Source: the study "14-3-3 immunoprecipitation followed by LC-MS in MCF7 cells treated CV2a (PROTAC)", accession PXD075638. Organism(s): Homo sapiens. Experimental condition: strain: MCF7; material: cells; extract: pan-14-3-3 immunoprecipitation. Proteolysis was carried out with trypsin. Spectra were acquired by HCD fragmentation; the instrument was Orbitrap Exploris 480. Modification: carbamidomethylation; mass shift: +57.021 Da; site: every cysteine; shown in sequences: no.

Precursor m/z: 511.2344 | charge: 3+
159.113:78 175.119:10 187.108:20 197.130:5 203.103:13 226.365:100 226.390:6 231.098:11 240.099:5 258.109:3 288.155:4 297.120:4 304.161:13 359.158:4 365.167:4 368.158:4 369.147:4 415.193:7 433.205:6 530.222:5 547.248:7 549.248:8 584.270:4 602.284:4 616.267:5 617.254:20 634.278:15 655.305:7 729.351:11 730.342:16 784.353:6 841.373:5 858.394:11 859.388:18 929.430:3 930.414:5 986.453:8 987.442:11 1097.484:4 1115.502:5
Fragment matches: no ion series assigned
Best match: none found
Precursor neutral mass: 1530.681 Da